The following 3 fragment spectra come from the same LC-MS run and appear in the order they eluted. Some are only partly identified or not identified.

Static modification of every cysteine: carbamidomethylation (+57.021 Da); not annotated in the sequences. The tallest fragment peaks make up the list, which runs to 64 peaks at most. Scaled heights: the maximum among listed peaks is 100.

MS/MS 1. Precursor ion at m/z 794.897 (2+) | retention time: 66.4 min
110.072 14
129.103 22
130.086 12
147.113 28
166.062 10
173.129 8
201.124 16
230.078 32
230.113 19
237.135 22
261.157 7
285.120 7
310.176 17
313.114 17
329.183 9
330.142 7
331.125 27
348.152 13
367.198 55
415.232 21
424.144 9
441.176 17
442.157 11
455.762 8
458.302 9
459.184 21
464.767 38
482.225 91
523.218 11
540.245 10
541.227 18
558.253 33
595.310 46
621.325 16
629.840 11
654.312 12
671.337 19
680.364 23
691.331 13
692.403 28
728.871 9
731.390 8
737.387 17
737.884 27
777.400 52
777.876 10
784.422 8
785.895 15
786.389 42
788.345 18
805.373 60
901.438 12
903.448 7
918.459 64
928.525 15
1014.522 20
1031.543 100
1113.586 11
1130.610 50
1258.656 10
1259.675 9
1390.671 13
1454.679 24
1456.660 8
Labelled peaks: 1031.54 (y8); 918.46 (y7); 805.37 (y6); 1130.61 (y9); 786.39 (parent-NH3++); 558.25 (b5); 230.08 (b2); 147.11 (y1); 737.88 (y12++ M+1); 331.13 (b3); 680.36 (y11++); 129.10 (y1-H2O); 459.18 (b4); 1014.52 (y8-NH3); 671.34 (b6); 230.11 (TQ internal); 788.35 (y6-NH3); 541.23 (b5-NH3); 441.18 (b4-H2O); 313.11 (b3-H2O); 737.39 (y12++); 621.33 (y10-NH3++); 785.90 (parent-H2O++); 691.33 (y5); 901.44 (y7-NH3); 130.09 (y1-NH3); 654.31 (b6-NH3); 629.84 (y10++); 442.16 (b4-NH3); 1113.59 (y9-NH3); 540.25 (b5-H2O); 728.87 (y12-NH3++); 329.18 (TQV internal); 784.42 (b7); 261.16 (y2)
Top hit: N(deam)NTQVLINCRNNK - favoured or NN(deam)TQVLINCRNNK - outside chance
The fragments leave the site open.
Protein match: Small nuclear ribonucleoprotein Sm D2 (SNRPD2, P62316) | Protein positions: 38-50

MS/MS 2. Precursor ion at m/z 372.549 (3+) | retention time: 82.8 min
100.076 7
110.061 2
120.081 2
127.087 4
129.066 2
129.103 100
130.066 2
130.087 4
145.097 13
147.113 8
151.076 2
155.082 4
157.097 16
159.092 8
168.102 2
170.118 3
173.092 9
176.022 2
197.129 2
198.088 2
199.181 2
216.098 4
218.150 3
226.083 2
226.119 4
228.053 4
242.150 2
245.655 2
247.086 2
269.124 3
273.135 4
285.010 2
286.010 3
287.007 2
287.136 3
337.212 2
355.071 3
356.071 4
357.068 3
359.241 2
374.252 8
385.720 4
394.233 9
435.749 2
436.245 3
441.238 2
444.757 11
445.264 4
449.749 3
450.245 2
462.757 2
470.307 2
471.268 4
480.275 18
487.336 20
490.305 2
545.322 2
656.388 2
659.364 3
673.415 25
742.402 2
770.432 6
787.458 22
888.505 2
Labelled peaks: 129.10 (a2); 673.42 (y5); 787.46 (y6); 487.34 (y4); 480.28 (y8++); 157.10 (b2); 145.10 (AT-CO internal); 444.76 (y7++); 394.23 (y6++); 173.09 (AT internal); 374.25 (y3); 147.11 (y1); 159.09 (imm. W); 770.43 (y6-NH3); 216.10 (TN internal); 155.08 (AT-H2O internal); 471.27 (y8-H2O++); 130.09 (y1-NH3); 385.72 (y6-NH3++); 269.12 (ATN-H2O internal); 449.75 (b8++); 436.25 (y7-NH3++); 287.14 (ATN internal); 218.15 (y2); 337.21 (y5++); 441.24 (b8-NH3++); 656.39 (y5-NH3); 888.51 (y7); 470.31 (y4-NH3); 198.09 (TN-H2O internal); 435.75 (y7-H2O++)
Top hit: GVATNWLRAK - secure
Calculated monoisotopic mass: 1114.6247 Da | Protein match: NADPH--cytochrome P450 reductase (POR, P16435) | Protein positions: 488-497

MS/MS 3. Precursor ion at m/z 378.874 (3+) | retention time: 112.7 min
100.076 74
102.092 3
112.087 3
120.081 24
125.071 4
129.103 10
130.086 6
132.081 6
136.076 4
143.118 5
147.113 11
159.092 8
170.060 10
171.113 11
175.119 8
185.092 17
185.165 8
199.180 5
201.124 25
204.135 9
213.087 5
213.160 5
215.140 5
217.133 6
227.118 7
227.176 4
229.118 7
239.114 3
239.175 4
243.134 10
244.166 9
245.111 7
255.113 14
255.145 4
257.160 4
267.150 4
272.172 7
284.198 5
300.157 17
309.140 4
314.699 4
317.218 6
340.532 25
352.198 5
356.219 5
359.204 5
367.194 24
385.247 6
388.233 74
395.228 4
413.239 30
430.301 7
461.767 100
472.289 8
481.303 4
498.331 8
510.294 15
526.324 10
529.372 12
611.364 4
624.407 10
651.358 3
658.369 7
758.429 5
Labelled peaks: 461.77 (y7++); 388.23 (y6++); 340.53 (y8+++); 120.08 (imm. F); 185.09 (a2); 510.29 (y8++); 175.12 (y1); 472.29 (y4); 272.17 (y2); 758.43 (y6-NH3); 213.09 (b2); 359.20 (y3); 255.15 (y2-NH3); 314.70 (y5++); 611.36 (y5-NH3); 112.09 (imm. R-NH3)
Top hit: DPFFRISPR - secure
Calculated monoisotopic mass: 1133.5982 Da | Protein match: ABC-type organic anion transporter ABCA8 (ABCA8, O94911) | Protein positions: 1232-1240

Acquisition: Organism: Homo sapiens. Sample conditions: method: Q Exactive, LC-MS/MS. Protease for the digest: trypsin. How were the ions fragmented? By HCD.